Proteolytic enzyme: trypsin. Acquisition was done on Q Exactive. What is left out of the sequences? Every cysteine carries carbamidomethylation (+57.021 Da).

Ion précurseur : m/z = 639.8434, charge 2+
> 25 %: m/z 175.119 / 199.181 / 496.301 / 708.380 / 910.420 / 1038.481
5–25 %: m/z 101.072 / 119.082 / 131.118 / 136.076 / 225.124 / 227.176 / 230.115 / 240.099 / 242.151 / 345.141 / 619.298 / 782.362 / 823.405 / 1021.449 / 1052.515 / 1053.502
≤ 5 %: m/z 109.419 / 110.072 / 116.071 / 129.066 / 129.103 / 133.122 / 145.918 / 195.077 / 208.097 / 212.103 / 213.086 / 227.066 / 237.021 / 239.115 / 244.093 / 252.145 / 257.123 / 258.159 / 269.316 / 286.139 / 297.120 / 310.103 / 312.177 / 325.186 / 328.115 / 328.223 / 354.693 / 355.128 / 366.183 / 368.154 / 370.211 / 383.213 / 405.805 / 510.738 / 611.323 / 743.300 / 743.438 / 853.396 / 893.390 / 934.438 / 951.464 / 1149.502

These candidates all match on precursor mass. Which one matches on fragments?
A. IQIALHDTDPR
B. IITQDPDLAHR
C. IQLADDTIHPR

Answer: B
Matched fragment ions of the b and y series: 2 for A, 12 for B and 2 for C.

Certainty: 99%
Peak labels: 708.380 (y6), 199.181 (a2), 496.301 (y4), 175.119 (y1), 1052.515 (y9), 345.141 (internal TQD), 230.115 (internal TQ), 227.176 (b2), 823.405 (y7), 101.072 (Imm-Q), 213.086 (internal DP), 328.115 (internal DPD), 383.213 (y3), 244.093 (internal QD), 951.464 (y8), 312.177 (y2), 611.323 (y5), 212.103 (internal TQ-18), 366.183 (y3-17), 354.693 (y6^2), 110.072 (Imm-H), 934.438 (y8-17), 328.223 (b3)